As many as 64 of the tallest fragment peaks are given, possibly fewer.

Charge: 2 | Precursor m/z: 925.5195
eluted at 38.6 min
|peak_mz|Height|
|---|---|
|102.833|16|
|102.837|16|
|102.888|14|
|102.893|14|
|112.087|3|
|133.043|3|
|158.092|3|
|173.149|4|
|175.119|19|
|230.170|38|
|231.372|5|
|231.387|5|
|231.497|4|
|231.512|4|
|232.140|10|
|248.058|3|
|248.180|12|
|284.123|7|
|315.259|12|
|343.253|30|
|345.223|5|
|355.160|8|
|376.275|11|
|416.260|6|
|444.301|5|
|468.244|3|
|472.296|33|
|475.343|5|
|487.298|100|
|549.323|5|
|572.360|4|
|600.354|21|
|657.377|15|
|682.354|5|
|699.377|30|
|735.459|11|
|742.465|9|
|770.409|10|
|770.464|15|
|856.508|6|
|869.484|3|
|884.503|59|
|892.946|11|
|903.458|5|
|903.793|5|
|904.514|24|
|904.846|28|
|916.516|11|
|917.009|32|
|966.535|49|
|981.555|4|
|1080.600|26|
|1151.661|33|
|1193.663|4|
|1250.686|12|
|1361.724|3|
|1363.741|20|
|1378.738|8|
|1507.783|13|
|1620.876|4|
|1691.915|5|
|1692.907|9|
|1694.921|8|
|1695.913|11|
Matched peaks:
Imm-R-NH3 112.087
y1-NH3 158.092
y1 175.119
tag ion 230.170
y2 232.140
internal APD 284.123
a1 315.259
b1 343.253
y3 345.223
internal APDA 355.160
y4 416.260
a2 444.301
internal PDAAI 468.244
b2 472.296
y5 487.298
a3 572.360
b3 600.354
b4 657.377
y7-NH3 682.354
y7 699.377
a5 742.465
y8 770.409
b5 770.464
a6 856.508
y9 869.484
b6 884.503
prec-H2O^2+ 916.516
prec-NH3^2+ 917.009
y10 966.535
b7 981.555
b9 1151.661
y12 1193.663
y13 1250.686
y14-NH3 1361.724
b11 1363.741
y14 1378.738
y15 1507.783
Leading candidate: [+229.1629]-LEQGLNPVAPDAAIGR, 0.99
Modified residues: a TMT 6/10/11-plex tag on the N-terminus; Theoretical neutral mass: 1849.0261 Da; Precursor mass error: -0.9 ppm; Bond coverage: 14 of 15; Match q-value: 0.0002; Species: Oceanidesulfovibrio marinus; Measured neutral mass: 1849.024 Da

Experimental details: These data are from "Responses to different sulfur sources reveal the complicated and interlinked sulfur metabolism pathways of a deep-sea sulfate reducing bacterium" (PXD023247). Species of origin: Oceanidesulfovibrio marinus. Conditions of this sample: run type: fraction series; strain: CS1; material: cells. The peptides come from proteins digested with trypsin. Run on Q Exactive Plus, fragmented with HCD.